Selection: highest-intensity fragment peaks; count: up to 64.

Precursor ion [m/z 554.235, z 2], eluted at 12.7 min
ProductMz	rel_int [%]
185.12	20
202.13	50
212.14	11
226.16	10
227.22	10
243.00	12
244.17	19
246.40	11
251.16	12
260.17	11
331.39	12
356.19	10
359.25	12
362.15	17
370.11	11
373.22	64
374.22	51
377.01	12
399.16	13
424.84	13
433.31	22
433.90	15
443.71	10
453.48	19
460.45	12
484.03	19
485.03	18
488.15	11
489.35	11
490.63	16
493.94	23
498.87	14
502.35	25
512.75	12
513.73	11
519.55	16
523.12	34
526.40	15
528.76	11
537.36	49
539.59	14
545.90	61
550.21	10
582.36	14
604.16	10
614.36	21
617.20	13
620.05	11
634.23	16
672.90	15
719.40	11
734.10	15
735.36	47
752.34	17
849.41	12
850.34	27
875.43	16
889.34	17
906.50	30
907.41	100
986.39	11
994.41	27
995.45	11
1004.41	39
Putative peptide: NSGDTMEPEK
Est. probability: 0.98
Intensity explained: 20%
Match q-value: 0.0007
Source protein: Dynein axonemal assembly factor 5 (Dnaaf5, B9EJR8)
Precursor neutral mass: 1106.455 Da
Residues whose order the peaks leave open: N1-S2, D4-M6, P8-K10
Annotated peaks: 185.12 is b2-17; 202.13 is b2; 356.19 is b4-18; 373.22 is y3; 502.35 is y4; 735.36 is b7; 849.41 is y7; 906.50 is y8

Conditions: The sample is from Mus musculus. Sample conditions: material: oncogene-expressing (E1A, HRas G12V) mouse embryonic fibroblasts; genotype: Rnf144b knockdown (shRNA); medium: DMEM with 10% FBS. The enzyme used for digestion was trypsin. Instrument: Orbitrap Eclipse, HCD. Fragment masses are of low resolution, good to about 0.5 m/z.